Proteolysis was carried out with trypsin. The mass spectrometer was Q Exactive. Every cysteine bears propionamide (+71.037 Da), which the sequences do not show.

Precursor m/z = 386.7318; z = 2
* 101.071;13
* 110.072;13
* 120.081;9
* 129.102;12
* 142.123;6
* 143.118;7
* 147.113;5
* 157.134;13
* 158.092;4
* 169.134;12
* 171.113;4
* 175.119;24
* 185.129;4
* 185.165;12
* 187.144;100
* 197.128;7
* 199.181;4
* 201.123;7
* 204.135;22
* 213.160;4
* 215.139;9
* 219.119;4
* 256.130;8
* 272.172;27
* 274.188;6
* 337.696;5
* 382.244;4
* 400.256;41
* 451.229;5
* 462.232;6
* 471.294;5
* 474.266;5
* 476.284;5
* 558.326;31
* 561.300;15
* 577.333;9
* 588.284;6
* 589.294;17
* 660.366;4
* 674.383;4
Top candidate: TISAPVGK, 99%
Calculated monoisotopic mass: 771.4491 Da
Precursor mass error: -0.0 ppm
Matched intensity: 50%
Measured neutral mass: 771.449 Da
Termini: one end was not made by the enzyme
Order not fixed by the main ion series: T1-I2, P5-V6
Peaks accounted for:
147.113 → y1
204.135 → y2
400.256 → y4
471.294 → y5
558.326 → y6
215.139 → b2
129.102 → y1-H2O
382.244 → y4-H2O
197.128 → b2-H2O
187.144 → a2
201.123 → int IS
256.130 → int SAP